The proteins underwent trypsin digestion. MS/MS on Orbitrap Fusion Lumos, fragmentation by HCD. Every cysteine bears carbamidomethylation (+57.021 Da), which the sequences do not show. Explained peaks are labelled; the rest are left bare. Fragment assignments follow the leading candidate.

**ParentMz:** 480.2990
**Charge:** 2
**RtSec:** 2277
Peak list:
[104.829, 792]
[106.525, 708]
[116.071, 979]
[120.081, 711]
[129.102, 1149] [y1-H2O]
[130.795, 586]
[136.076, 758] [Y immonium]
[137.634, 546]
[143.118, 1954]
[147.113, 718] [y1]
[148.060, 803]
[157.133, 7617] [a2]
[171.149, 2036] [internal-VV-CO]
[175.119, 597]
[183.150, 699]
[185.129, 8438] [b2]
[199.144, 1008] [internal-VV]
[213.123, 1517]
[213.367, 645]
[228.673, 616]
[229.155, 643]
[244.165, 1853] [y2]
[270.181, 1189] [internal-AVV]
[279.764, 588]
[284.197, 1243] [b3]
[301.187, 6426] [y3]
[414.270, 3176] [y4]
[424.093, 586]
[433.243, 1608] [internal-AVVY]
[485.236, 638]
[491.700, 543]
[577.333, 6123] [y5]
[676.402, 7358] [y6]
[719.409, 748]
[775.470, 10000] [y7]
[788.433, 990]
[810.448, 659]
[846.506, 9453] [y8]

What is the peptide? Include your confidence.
{"IAVVYIGPK": 0.99}

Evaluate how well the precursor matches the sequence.
The error is -1.8 ppm, given a calculated m/z of 480.2999.